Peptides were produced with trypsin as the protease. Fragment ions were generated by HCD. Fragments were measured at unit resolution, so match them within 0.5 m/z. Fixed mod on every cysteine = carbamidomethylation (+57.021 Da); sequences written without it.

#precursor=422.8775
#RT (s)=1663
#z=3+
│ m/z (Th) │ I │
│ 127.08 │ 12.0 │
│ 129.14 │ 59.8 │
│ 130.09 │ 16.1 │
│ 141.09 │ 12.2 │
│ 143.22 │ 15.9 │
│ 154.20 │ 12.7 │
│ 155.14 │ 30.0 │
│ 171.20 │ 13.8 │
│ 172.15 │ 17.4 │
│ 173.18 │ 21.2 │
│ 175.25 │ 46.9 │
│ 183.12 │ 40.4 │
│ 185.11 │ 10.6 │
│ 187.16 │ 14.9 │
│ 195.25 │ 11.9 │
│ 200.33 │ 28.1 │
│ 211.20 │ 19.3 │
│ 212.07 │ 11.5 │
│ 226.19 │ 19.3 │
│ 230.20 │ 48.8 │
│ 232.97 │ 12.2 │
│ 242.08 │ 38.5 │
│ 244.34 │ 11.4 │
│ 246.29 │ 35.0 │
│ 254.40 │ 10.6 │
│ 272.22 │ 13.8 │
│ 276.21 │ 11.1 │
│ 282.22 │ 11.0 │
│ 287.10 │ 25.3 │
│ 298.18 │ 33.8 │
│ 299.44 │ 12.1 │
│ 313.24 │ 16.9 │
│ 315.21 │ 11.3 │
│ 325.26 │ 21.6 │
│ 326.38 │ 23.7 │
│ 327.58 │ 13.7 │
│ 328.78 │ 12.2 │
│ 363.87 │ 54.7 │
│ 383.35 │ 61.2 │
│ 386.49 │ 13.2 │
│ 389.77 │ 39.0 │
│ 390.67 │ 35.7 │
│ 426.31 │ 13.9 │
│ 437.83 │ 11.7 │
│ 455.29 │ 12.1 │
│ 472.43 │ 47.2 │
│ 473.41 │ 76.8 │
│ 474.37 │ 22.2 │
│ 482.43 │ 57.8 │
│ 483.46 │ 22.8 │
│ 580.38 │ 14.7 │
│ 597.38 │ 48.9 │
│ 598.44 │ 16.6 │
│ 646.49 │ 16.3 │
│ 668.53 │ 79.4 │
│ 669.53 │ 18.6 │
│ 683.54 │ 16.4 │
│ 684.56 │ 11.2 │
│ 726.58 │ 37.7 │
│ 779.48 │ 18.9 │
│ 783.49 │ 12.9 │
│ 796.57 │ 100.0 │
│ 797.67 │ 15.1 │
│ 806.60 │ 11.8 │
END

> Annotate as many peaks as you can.
y1 +R (175.25), y2 +A (246.29), y3 +H (383.35), y4 +V (482.43), y5 +D (597.38), y5^2+ (299.44), y6 +A (668.53), y7 +Q (796.57), y8^2+ +I (455.29), b2 +AG (129.14), y5-NH3 (580.38), b3-H2O (226.19), y4 isotope (483.46), y6 isotope (669.53), y7 isotope (797.67)

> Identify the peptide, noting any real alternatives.
AGDNIQADVHAR (high)